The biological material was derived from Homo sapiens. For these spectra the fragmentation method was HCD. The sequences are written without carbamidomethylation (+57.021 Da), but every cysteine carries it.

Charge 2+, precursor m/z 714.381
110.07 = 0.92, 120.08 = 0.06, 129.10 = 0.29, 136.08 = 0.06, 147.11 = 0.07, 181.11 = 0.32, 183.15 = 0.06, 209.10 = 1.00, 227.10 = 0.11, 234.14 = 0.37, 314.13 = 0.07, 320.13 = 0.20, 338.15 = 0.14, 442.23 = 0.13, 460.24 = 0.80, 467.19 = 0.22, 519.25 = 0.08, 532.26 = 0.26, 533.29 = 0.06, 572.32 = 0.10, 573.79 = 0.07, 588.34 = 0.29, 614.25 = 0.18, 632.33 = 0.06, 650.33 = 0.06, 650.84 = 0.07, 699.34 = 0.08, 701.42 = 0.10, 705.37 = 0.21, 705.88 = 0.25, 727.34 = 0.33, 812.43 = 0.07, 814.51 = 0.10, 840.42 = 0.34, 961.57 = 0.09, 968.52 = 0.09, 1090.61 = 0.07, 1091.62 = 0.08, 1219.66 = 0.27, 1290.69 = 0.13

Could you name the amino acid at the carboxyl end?
Lysine, symbol K.

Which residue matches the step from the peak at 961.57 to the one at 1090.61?
For a gap of 129.04, the match is glutamate (E), with residue mass 129.04.

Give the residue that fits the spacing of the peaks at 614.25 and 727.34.
Here the gap is 113.09, a match for leucine or isoleucine (L/I) with its residue mass of 113.08.

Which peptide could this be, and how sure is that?
HAEEFLIKPESK [confident, 99%]

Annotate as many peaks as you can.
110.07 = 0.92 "imm(H)", 120.08 = 0.06 "imm(F)", 129.10 = 0.29 "y1-18", 136.08 = 0.06 "n/a", 147.11 = 0.07 "y1", 181.11 = 0.32 "a2", 183.15 = 0.06 "n/a", 209.10 = 1.00 "b2", 227.10 = 0.11 "int. PE", 234.14 = 0.37 "y2", 314.13 = 0.07 "int. PES", 320.13 = 0.20 "b3-18", 338.15 = 0.14 "b3", 442.23 = 0.13 "y4-18", 460.24 = 0.80 "y4", 467.19 = 0.22 "b4", 519.25 = 0.08 "int. EEFL", 532.26 = 0.26 "n/a", 533.29 = 0.06 "b9^2", 572.32 = 0.10 "n/a", 573.79 = 0.07 "n/a", 588.34 = 0.29 "y5", 614.25 = 0.18 "b5", 632.33 = 0.06 "b11-18^2", 650.33 = 0.06 "n/a", 650.84 = 0.07 "n/a", 699.34 = 0.08 "a6", 701.42 = 0.10 "y6", 705.37 = 0.21 "p-18^2", 705.88 = 0.25 "p-18^2 13C", 727.34 = 0.33 "b6", 812.43 = 0.07 "a7", 814.51 = 0.10 "y7", 840.42 = 0.34 "b7", 961.57 = 0.09 "y8", 968.52 = 0.09 "b8", 1090.61 = 0.07 "y9", 1091.62 = 0.08 "y9 13C", 1219.66 = 0.27 "y10", 1290.69 = 0.13 "y11"

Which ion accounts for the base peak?
What appears at m/z 209.10 is b2, namely the first 2 residues (HA), charge 1+.